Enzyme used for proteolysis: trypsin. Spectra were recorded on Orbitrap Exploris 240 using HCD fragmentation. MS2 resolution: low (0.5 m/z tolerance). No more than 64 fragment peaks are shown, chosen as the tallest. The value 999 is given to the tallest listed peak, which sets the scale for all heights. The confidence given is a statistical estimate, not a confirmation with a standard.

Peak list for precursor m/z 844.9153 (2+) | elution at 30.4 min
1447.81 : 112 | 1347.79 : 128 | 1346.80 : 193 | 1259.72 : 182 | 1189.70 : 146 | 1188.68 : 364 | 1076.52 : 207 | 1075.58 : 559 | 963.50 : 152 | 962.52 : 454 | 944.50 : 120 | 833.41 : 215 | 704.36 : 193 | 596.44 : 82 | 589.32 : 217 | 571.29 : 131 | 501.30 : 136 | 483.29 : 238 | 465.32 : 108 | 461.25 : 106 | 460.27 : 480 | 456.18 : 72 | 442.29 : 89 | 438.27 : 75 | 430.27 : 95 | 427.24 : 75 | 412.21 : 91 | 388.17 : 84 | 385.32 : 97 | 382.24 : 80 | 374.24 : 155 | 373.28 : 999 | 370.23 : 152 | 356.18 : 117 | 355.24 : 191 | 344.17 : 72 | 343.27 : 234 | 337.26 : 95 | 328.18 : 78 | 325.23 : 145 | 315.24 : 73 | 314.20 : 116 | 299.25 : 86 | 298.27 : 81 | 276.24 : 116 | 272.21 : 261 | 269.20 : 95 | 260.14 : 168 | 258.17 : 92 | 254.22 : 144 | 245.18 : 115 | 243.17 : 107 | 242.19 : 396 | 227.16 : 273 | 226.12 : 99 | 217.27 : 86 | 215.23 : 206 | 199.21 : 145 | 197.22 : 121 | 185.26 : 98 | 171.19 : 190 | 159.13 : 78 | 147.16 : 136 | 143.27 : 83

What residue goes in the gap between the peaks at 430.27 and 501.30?
Gap 71.03: alanine (A), residue mass 71.04.

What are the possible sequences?
AGITSALLEEDESPEK (prob. 0.99)

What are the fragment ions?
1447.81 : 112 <y13> | 1347.79 : 128 <y12 isotope> | 1346.80 : 193 <y12> | 1259.72 : 182 <y11> | 1189.70 : 146 <y10 isotope> | 1188.68 : 364 <y10> | 1076.52 : 207 <y9 isotope> | 1075.58 : 559 <y9> | 963.50 : 152 <y8 isotope> | 962.52 : 454 <y8> | 944.50 : 120 <y8-H2O> | 833.41 : 215 <y7> | 704.36 : 193 <y6> | 596.44 : 82 <b7-H2O> | 589.32 : 217 <y5> | 571.29 : 131 <y5-H2O> | 501.30 : 136 <b6> | 483.29 : 238 <b6-H2O> | 465.32 : 108 <?> | 461.25 : 106 <y4 isotope> | 460.27 : 480 <y4> | 456.18 : 72 <?> | 442.29 : 89 <y4-H2O> | 438.27 : 75 <?> | 430.27 : 95 <b5> | 427.24 : 75 <?> | 412.21 : 91 <b5-H2O> | 388.17 : 84 <?> | 385.32 : 97 <?> | 382.24 : 80 <?> | 374.24 : 155 <y3 isotope> | 373.28 : 999 <y3> | 370.23 : 152 <?> | 356.18 : 117 <?> | 355.24 : 191 <y3-H2O> | 344.17 : 72 <?> | 343.27 : 234 <b4> | 337.26 : 95 <?> | 328.18 : 78 <?> | 325.23 : 145 <b4-H2O> | 315.24 : 73 <?> | 314.20 : 116 <?> | 299.25 : 86 <?> | 298.27 : 81 <?> | 276.24 : 116 <y2> | 272.21 : 261 <?> | 269.20 : 95 <?> | 260.14 : 168 <?> | 258.17 : 92 <y2-H2O> | 254.22 : 144 <?> | 245.18 : 115 <?> | 243.17 : 107 <?> | 242.19 : 396 <b3> | 227.16 : 273 <?> | 226.12 : 99 <?> | 217.27 : 86 <?> | 215.23 : 206 <?> | 199.21 : 145 <?> | 197.22 : 121 <?> | 185.26 : 98 <?> | 171.19 : 190 <?> | 159.13 : 78 <?> | 147.16 : 136 <y1> | 143.27 : 83 <?>

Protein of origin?
Glutaredoxin-related protein 5, mitochondrial (552835, A0A7M7R8W5), residues 114 to 129.